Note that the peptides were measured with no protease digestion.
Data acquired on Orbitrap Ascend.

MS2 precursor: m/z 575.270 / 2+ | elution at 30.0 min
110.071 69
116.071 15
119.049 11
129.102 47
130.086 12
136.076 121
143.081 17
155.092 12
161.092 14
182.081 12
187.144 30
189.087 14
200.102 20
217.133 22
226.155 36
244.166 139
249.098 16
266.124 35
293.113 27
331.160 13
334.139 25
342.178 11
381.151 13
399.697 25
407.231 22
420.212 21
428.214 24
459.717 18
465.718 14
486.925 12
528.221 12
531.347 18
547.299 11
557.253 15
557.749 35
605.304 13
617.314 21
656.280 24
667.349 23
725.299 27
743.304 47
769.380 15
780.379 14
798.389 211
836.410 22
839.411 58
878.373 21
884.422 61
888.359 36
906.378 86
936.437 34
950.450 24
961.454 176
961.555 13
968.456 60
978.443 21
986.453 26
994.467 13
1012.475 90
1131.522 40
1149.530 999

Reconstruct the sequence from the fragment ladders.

The 2+ precursor at m/z 575.270 corresponds to a neutral mass of 1148.525 Da.

We read the y series from the C-terminus, starting from water plus a proton (19.018):
y2 244.166: +225.148 = a gap (could be K + P, in either order)
y3 407.231: +163.065 = Y
y ion 769.380: +362.149 = residues not identified by this step
y ion 884.422: +115.042 = D
y ion 1012.475: +128.053 = Q
Remainder from the last y ion to MH+: 137.06 = H

b ions in order from the N-terminus, measured from a proton (1.007):
b2 266.124: +265.117 = a gap (could be H + Q, in either order)
b3 381.151: +115.027 = D
b4 528.221: +147.070 = F
b5 656.280: +128.059 = Q
b6 743.304: +87.024 = S
b7 906.378: +163.074 = Y
Between the last b ion and the whole peptide (MH+ - H2O): 225.14 = a gap (could be K + P, in either order)

From these steps alone: HQDFQSY<gap 225.148>.

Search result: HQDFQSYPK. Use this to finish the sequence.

225.148: PK, 225.148 by calculation
Peptide mass: 1148.525 Da (calculated).

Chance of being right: 99%
Matched peaks: 110.071 immonium H | 129.102 y1-H2O | 130.086 y1-NH3 | 136.076 immonium Y | 226.155 y2-H2O | 244.166 y2 | 249.098 b2-NH3 | 266.124 b2 | 381.151 b3 | 407.231 y3 | 528.221 b4 | 605.304 y5-NH3 | 656.280 b5 | 725.299 b6-H2O | 743.304 b6 | 769.380 y6 | 884.422 y7 | 888.359 b7-H2O | 906.378 b7 | 994.467 y8-H2O | 1012.475 y8 | 1149.530 precursor